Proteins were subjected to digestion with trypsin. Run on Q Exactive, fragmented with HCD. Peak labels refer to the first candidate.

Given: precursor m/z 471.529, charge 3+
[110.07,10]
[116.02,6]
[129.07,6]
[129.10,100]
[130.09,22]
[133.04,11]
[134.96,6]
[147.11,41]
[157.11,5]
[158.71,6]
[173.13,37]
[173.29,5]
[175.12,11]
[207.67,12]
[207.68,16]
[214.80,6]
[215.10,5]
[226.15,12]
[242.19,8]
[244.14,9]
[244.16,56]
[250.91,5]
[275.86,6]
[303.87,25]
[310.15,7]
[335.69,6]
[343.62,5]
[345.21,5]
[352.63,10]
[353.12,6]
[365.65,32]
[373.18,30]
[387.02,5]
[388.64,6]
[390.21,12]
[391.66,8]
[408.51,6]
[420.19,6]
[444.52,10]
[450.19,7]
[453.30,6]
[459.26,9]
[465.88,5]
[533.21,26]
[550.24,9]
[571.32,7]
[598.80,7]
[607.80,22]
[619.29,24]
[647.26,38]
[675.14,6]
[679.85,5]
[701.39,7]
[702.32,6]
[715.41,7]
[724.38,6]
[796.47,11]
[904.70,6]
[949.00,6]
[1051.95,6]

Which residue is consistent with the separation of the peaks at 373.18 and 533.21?
The gap comes to 160.03. The residue that fits is cysteine (C) with carbamidomethylation, residue mass 160.03.

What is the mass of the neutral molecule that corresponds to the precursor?
Neutral mass = 3 × (m/z − 1.00728) = 1411.565 Da.

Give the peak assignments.
147.11 [y1+] | 244.16 [y2+] | 345.21 [y3+] | 459.26 [y4+] | 619.29 [y5+] | 310.15 [y5++] | 244.14 [b2+] | 373.18 [b3+] | 533.21 [b4+] | 647.26 [b5+] | 129.10 [y1-H2O+] | 130.09 [y1-NH3+] | 226.15 [y2-H2O+] | 388.64 [b6-H2O++] | 450.19 [parent-CH4SO+++] | 133.04 [Imm-C(cam)]

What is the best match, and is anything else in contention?
RSEC(cam)NM(ox)C(cam)NTPK
Estimated probability: 99%

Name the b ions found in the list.
b2, b3, b4 and b5.

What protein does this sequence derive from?
Zinc finger Ran-binding domain-containing protein 2 (ZRANB2, O95218), residues 82 to 92.